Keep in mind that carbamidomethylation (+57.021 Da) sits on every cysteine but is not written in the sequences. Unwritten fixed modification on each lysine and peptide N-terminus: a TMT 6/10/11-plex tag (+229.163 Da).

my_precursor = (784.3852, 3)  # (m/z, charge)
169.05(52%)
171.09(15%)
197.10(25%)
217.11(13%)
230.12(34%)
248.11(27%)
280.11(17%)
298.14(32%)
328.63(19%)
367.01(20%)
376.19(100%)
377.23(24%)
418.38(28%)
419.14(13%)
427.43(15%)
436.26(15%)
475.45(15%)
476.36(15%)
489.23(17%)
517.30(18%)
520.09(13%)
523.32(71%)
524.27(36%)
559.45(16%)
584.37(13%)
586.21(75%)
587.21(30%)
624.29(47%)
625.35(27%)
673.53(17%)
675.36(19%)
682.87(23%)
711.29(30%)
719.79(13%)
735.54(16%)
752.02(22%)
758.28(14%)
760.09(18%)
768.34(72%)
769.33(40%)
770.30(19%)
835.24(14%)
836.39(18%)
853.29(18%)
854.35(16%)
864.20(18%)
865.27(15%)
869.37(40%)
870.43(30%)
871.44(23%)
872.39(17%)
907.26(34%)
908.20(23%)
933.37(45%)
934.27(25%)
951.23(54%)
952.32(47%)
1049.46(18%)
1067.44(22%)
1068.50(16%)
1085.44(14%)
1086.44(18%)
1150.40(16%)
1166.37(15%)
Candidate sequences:
* SAES(+79.97)PTSPVTSETGSTFK (80%)
* SAESPTS(+79.97)PVTSETGSTFK (10%)
* SAESPT(+79.97)SPVTSETGSTFK (5%)
Positional isomers that this scan does not fully resolve.
Organism: Homo sapiens
Peak annotations under the best match:
376.19 → y1
377.23 → y1 13C
489.23 → a3
517.30 → b3
523.32 → y2
586.21 → b4-H3PO4
587.21 → b4-H3PO4 13C
624.29 → y3
711.29 → y4
735.54 → y12(2+)
752.02 → p-H3PO4(3+)
768.34 → y5
769.33 → y5 13C
864.20 → b15(2+) or b6-H2O
869.37 → y6
933.37 → y16-H3PO4(2+)
1067.44 → b9-H3PO4 or y8-H2O
1085.44 → y8

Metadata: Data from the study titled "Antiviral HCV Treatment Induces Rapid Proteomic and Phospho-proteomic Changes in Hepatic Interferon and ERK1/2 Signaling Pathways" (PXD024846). In terms of species, the sample is from Homo sapiens. The sample: material: liver biopsy; clinical group: chronic hepatitis C virus infection; treatment: before and after direct-acting antiviral therapy mixed in TMT plex. Instrument | Orbitrap Fusion. Low-resolution MS/MS; allow 0.5 m/z on fragment masses.